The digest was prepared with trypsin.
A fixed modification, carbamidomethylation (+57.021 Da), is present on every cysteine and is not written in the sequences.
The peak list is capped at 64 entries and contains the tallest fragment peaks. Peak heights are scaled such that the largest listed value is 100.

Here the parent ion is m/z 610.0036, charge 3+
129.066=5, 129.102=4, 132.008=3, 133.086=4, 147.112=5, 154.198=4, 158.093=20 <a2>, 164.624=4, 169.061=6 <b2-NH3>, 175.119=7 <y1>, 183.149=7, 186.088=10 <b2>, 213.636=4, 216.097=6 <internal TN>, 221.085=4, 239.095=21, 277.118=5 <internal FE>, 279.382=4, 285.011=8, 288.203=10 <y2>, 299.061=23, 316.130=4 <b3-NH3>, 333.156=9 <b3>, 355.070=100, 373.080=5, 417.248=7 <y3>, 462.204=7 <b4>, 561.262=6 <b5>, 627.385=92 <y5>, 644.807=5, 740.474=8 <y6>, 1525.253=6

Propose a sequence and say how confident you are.
NAFEVLTNAQIPLELR - 99%

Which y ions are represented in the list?
y1, y2, y3, y5 and y6.

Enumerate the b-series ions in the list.
b2, b3, b4 and b5.

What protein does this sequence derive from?
LapA family protein (EC518_00585, A0A438Y0N8, Helicobacter pylori), residues 175 to 190 (shared; other genes: 33).